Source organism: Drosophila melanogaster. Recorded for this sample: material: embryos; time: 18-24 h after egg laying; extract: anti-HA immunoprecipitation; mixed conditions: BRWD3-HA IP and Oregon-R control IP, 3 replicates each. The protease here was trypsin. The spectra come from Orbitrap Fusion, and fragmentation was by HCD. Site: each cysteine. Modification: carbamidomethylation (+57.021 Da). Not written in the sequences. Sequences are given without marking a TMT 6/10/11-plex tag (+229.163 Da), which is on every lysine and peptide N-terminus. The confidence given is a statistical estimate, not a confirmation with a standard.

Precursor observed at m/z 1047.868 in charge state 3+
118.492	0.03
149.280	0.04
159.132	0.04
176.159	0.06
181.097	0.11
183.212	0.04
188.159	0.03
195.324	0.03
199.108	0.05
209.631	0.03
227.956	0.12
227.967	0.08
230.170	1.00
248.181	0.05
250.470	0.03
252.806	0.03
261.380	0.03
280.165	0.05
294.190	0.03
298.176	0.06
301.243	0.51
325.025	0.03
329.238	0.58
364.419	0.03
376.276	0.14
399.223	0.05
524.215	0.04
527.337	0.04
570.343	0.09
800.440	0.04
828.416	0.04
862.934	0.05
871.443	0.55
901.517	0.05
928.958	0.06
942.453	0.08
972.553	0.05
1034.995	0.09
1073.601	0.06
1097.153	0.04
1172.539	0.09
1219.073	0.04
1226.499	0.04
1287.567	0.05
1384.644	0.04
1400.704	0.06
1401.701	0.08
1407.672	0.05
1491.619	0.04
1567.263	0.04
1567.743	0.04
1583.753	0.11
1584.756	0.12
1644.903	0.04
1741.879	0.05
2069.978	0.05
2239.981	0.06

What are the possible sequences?
* VPTVTSSATPDDPKDTENYCEK | 0.99

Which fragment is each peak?
376.276 [y1], 828.416 [y4], 942.453 [y5], 1172.539 [y7], 1287.567 [y8], 1741.879 [y10], 871.443 [y10^2+], 928.958 [y11^2+], 1034.995 [y13^2+], 329.238 [b1], 527.337 [b3], 901.517 [b7], 972.553 [b8], 1073.601 [b9], 1400.704 [b12], 862.934 [y10-NH3^2+], 301.243 [a1], 181.097 [int(PT-H2O)], 199.108 [int(PT)], 280.165 [int(PTV-H2O)], 298.176 [int(PTV)], 399.223 [int(PTVT)], 570.343 [int(DPK)], 230.170 [tag ion], 1401.701 [b12 iso1]

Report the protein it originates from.
LD23744p (CG7173, Q8MR27), residues 502 to 523; it is shared, with other genes numbering 1.